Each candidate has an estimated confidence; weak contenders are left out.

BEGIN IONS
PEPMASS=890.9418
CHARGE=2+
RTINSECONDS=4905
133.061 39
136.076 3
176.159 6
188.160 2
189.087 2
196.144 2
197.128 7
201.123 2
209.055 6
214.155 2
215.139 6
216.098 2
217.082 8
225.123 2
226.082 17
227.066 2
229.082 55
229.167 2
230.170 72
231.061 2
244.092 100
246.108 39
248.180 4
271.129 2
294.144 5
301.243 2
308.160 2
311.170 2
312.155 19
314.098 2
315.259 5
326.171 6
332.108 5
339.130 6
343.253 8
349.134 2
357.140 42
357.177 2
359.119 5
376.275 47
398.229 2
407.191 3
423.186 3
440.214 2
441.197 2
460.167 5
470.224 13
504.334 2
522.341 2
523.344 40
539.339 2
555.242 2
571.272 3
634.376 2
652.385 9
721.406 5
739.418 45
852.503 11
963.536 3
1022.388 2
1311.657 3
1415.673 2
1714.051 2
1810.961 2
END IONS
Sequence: [Acetyl]-ADQLTDDQISEFK[TMT6plex]
Match confidence: near certain
Mods: acetylation on the N-terminus and a TMT 6/10/11-plex tag on K13 | Formula: C74[13C]4H122N17[15N]O29 | Theoretical neutral mass: 1779.8730 Da | Matched intensity: 53% | Backbone bonds with an ion: 9 of 12 | Stretches of unproven order: A1-D2, D6-Q8
Explained peaks:
230.170 → cleaved tag
229.082 → b2
376.275 → y1
739.418 → y4
357.140 → b3
523.344 → y2
470.224 → b4
852.503 → y5
652.385 → y3
339.130 → b3-H2O
332.108 → internal TDD
359.119 → internal DDQ
721.406 → y4-H2O
460.167 → internal TDDQ
963.536 → y6-NH3
1311.657 → y9
571.272 → b5
314.098 → internal TDD-H2O
634.376 → y3-H2O
357.177 → internal DQL

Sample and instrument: Digestion was done with trypsin. The peptide ions were fragmented by HCD; the mass spectrometer was Q Exactive.